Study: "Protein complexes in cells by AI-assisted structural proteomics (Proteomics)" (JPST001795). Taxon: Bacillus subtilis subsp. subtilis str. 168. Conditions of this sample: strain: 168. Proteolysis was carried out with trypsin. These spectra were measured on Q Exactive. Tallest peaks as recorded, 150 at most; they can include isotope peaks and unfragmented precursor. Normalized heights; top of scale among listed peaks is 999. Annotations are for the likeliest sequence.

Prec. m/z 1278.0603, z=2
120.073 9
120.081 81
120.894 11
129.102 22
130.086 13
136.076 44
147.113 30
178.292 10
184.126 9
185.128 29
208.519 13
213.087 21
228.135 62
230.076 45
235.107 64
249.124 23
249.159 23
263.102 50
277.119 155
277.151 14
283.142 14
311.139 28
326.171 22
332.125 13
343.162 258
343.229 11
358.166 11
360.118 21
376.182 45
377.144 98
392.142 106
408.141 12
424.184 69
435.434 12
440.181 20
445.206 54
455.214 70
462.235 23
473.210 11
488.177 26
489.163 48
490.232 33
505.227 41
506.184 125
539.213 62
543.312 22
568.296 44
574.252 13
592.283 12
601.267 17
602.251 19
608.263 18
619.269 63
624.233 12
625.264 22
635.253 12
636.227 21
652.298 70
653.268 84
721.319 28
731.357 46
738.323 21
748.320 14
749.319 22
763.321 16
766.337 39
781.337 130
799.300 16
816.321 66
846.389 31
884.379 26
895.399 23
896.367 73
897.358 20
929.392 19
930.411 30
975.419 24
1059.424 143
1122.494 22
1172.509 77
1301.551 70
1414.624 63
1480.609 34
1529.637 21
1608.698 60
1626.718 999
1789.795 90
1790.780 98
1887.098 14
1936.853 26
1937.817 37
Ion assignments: y1 +K = 147.113 | y3 +ND = 376.182 | y4 +E = 505.227 | y5 +F = 652.298 | y6 +E = 781.337 | y7 +D = 896.367 | y8 +Y = 1059.424 | y9 +I = 1172.509 | y10 +E = 1301.551 | y11 +I = 1414.624 | y13 +PD = 1626.718 | y14 +Y = 1789.795 | y14++ = 895.399 | y15 +F = 1936.853 | b2 +IN = 228.135 | b3 +D = 343.162 | b4 +F = 490.232 | b5 +E = 619.269 | b6 +F = 766.337 | b7 +Y = 929.392 | y1-H2O = 129.102 | y1-NH3 = 130.086 | y3-H2O = 358.166 | y6-H2O = 763.321 | y13-H2O = 1608.698 | b4-NH3 = 473.210 | b5-H2O = 601.267 | b5-NH3 = 602.251 | b6-H2O = 748.320 | b6-NH3 = 749.319 | a4 = 462.235 | int. PD = 213.087 | int. ND = 230.076 | int. DF-CO = 235.107 | int. FE-CO = 249.124 | int. DF = 263.102 | int. FE = 277.119 | int. FY-CO = 283.142 | int. FY = 311.139 | int. PDI = 326.171 | int. NDF = 377.144 | int. YDE = 408.141 | int. FEF = 424.184 | int. EFY = 440.181 | int. PDIE = 455.214 | int. DFEF = 539.213 | int. PDIEI = 568.296 | immonium F = 120.081 | immonium Y = 136.076
Sequence: INDFEFYPDIEIYDEFENDK
Match probability: 99%
Monoisotopic mass: 2554.1064 Da
Mass error: -0.1 ppm
Matched intensity: 73%
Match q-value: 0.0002
From protein: Immunity protein YxxD (yxxD, P40737)
Protein positions: 72-91
Order not shown by the fragments: I1-N2, P8-D9, N18-D19